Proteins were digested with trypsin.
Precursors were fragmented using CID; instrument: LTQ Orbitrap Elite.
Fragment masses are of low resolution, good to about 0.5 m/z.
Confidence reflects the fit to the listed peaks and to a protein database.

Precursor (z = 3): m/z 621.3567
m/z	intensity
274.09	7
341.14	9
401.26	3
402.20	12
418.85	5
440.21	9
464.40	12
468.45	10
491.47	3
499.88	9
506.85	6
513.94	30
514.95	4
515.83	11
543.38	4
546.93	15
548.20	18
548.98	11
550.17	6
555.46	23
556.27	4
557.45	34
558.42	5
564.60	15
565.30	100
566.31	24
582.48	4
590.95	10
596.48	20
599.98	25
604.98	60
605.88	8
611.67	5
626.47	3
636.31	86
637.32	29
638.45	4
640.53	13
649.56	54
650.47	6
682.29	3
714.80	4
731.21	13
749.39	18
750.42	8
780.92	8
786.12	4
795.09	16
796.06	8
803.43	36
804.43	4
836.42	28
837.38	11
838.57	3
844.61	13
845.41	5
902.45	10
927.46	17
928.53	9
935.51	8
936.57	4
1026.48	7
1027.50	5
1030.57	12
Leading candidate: MK(ac)VAKDLVVSLAYQVR
Match confidence: 70%
Also possible: MKVAK(ac)DLVVSLAYQVR, 20%
Observed mass: 1861.048 Da
Identified fragments (first sequence): 402.20 is y3 | 565.30 is y4 | 636.31 is y5 | 749.39 is y6 | 836.42 is y7 | 418.85 is y7^2+ | 935.51 is y8 | 468.45 is y8^2+ | 780.92 is y14^2+ | 401.26 is b3 | 927.46 is b8 | 1026.48 is b9 | 513.94 is b9^2+ | 557.45 is b10^2+ | 649.56 is b12^2+ | 795.09 is b14^2+ | 844.61 is b15^2+ | 604.98 is b11-H2O^2+ | 640.53 is b12-H2O^2+ | 464.40 is b8^2+ or y12^3+ | 548.20 is y4-NH3 or b10-H2O^2+ | 731.21 is b13^2+ or y13^2+ | 566.31 is y4 isotope | 637.32 is y5 isotope | 750.42 is y6 isotope | 837.38 is y7 isotope | 928.53 is b8 isotope | 936.57 is y8 isotope | 1027.50 is b9 isotope